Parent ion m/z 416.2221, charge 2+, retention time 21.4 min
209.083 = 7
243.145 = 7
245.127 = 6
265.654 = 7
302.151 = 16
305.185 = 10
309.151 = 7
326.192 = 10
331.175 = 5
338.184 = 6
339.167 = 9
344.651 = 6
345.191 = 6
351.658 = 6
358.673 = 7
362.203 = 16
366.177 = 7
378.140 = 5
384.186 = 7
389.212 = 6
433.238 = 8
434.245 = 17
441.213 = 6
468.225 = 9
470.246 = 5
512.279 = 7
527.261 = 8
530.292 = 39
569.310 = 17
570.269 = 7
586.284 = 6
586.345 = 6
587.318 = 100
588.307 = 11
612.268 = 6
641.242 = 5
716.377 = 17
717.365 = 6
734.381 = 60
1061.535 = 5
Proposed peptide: PFGPAGTGK (0.99)
Monoisotopic mass: 830.4287 Da
Mass error: +1.2 ppm
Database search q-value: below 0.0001
Protein: Cytoplasmic dynein 1 heavy chain 1 (DYNC1H1, Q14204)
Stretches of unproven order: T7-K9
Matched peaks: y3 (305.185), y4 (362.203), y5 (433.238), y6 (530.292), y6(2+) (265.654), y7 (587.318), y8 (734.381), b2 (245.127), b3 (302.151), b5 (470.246), b6 (527.261), y6-H2O (512.279), y7-H2O (569.310), y8-H2O (716.377), y8-NH3 (717.365), internal-PAGTG (384.186)

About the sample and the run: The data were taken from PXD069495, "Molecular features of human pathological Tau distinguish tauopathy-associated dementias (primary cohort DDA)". The sample derives from Homo sapiens. Conditions of this sample: material: cerebral cortex; clinical group: chronic traumatic encephalopathy; extract: sarkosyl-insoluble fraction. The peptides come from proteins digested with trypsin. Note that the instrument was timsTOF Pro.